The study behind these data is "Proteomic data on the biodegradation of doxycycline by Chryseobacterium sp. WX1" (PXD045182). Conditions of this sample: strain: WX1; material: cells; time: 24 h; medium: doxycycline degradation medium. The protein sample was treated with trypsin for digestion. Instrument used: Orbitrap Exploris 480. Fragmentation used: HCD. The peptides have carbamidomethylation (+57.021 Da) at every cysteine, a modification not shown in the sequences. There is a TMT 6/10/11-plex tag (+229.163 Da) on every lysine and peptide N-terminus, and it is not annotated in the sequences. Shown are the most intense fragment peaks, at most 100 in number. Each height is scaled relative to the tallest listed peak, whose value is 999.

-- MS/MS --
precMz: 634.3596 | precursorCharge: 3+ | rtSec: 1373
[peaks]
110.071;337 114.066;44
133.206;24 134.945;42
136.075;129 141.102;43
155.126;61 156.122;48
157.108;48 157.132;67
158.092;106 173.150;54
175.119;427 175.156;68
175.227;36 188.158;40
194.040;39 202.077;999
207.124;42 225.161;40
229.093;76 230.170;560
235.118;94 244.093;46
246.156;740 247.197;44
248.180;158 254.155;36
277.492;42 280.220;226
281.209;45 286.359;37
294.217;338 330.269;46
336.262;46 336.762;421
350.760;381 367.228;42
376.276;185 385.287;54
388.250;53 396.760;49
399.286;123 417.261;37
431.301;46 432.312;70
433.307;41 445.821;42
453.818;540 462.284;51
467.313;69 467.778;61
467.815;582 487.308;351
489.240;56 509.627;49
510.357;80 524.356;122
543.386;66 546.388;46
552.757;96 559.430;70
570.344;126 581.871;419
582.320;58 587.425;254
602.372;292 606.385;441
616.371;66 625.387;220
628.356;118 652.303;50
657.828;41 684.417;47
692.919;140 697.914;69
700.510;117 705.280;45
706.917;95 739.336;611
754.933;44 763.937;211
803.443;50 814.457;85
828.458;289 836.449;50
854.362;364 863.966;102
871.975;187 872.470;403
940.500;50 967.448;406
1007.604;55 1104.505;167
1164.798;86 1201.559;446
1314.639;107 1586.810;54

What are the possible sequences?
- KLPHLDSYNEAR (high)

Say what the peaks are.
110.071 -> imm(H), 136.075 -> imm(Y), 157.108 -> y1-H2O, 158.092 -> y1-NH3, 175.119 -> y1, 207.124 -> internal-PH-CO, 230.170 -> whole tag, 235.118 -> internal-PH, 244.093 -> internal-NE, 246.156 -> y2, 294.217 -> b1++, 350.760 -> b2++, 399.286 -> b3++, 467.815 -> b4++, 489.240 -> y4, 524.356 -> b5++, 552.757 -> y9++, 559.430 -> a1, 581.871 -> b6++, 587.425 -> b1, 625.387 -> b7++, 628.356 -> prec-H2O+++, 652.303 -> y5, 657.828 -> y11++, 697.914 -> b8-H2O++, 700.510 -> b2, 706.917 -> b8++, 739.336 -> y6, 754.933 -> b9-H2O++, 763.937 -> b9++, 828.458 -> b10++, 854.362 -> y7, 967.448 -> y8, 1104.505 -> y9, 1201.559 -> y10, 1314.639 -> y11

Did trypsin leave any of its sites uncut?
The enzyme failed to cut after K1, giving a count of 1.

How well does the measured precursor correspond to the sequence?
The error is -0.1 ppm relative to the theoretical m/z of 634.3597.

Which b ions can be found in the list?
b1, b2, b3, b4, b5, b6, b7, b8, b9 and b10.

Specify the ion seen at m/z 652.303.
The peak at m/z 652.303 is the ion y5, which here means the last 5 residues (YNEAR), charge 1+.